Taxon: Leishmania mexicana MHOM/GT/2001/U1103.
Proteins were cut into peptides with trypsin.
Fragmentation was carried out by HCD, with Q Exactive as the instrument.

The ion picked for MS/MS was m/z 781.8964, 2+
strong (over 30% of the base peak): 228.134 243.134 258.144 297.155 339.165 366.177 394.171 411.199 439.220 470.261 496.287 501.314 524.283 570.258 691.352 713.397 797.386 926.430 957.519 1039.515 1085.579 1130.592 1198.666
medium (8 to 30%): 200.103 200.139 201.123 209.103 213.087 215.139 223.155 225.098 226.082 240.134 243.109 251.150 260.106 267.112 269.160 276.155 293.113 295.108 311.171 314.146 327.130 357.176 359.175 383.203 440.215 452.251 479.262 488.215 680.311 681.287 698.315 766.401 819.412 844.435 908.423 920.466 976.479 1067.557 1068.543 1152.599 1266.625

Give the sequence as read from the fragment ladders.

The precursor, m/z 781.8964 with charge state 2+, has neutral mass 1561.778 Da.

y series, read from the C-terminus, beginning at water plus a proton (19.018):
y2 276.155: +257.137 = maybe E + K, or R + T; order not shown
y3 439.220: +163.065 = Y
y4 570.258: +131.038 = M
y5 698.315: +128.057 = Q
y6 797.386: +99.071 = V
y7 926.430: +129.044 = E
y8 1039.515: +113.085 = L/I
y9 1152.599: +113.084 = L/I
From the last y ion up to MH+: 410.19 = unidentified residues

b ladder from the N-terminus, baseline proton = 1.007:
b ion 297.155: +296.148 = unidentified residues
b ion 411.199: +114.044 = N
b ion 524.283: +113.084 = L/I
b ion 766.401: +242.118 = maybe E + L/I, or K + N, or N + Q; order not shown

Together the steps give [296.148]NLLEVQMY[257.137], with each open stretch written as its mass. I and L are not distinguished.

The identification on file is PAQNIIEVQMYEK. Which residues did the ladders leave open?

296.148 Da is PAQ, whose residues add up to 296.148.
257.137 Da is EK, whose residues add up to 257.138.
Its calculated mass is 1561.781 Da, and the precursor gives 1561.778.

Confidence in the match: very strong
Ions assigned: [(276.155, "y2"), (439.220, "y3"), (570.258, "y4"), (698.315, "y5"), (797.386, "y6"), (926.430, "y7"), (1039.515, "y8"), (1152.599, "y9"), (297.155, "b3"), (411.199, "b4"), (524.283, "b5"), (766.401, "b7"), (258.144, "y2-18"), (680.311, "y5-18"), (681.287, "y5-17"), (908.423, "y7-18"), (394.171, "b4-17"), (269.160, "a3"), (383.203, "a4"), (496.287, "a5"), (314.146, "int AQN"), (339.165, "int EVQ-18"), (357.176, "int EVQ"), (359.175, "int VQM"), (470.261, "int NIIE"), (488.215, "int EVQM")]